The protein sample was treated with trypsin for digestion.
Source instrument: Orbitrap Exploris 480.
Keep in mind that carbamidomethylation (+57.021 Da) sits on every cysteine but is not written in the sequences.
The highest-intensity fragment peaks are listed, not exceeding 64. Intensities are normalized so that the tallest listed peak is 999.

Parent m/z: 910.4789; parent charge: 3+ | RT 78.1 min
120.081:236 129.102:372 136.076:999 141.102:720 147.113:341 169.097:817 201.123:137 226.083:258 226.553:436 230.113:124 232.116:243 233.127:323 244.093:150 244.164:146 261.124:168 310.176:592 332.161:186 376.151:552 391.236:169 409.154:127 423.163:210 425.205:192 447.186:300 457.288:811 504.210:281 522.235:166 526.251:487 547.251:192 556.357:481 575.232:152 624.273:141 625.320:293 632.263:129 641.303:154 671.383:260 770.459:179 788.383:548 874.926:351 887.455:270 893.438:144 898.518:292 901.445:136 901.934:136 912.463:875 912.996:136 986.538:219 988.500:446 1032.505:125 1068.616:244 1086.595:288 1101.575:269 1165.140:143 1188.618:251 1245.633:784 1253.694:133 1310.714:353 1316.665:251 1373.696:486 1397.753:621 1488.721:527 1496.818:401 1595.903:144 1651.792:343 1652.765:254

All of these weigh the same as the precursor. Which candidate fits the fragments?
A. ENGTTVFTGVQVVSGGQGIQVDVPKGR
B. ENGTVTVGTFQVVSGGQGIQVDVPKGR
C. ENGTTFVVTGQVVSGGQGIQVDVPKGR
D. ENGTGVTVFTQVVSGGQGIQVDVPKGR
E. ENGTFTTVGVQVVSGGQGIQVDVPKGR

Best fit: D
b and y ions matched in the spectrum: 12 for A, 13 for B, 12 for C, 15 for D and 12 for E.

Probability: 99%
Ions assigned: imm(F) at 120.081, b2-H2O at 226.083, b2 at 244.093, y4 at 457.288, y5 at 556.357, y6 at 671.383, y7 at 770.459, y8 at 898.518, y18^2 at 912.996, y19^2 at 986.538, y10 at 1068.616, y21^2 at 1086.595, y12 at 1253.694, y13 at 1310.714, y14 at 1397.753, y15 at 1496.818, y16 at 1595.903
Likely co-fragmented peptide: APYDGAGSLTVYVTDYK, 2+, precursor 910.44. Ions: y1 at 147.113, b2 at 169.097, y2 at 310.176, b3 at 332.161, y3 at 425.205, b4 at 447.186, b5 at 504.210, y4 at 526.251, y5 at 625.320, b7 at 632.263, y6 at 788.383, y7 at 887.455, y8 at 988.500, b11 at 1032.505, y10 at 1188.618, y11 at 1245.633, y12 at 1316.665, y13 at 1373.696, y14 at 1488.721, y15 at 1651.792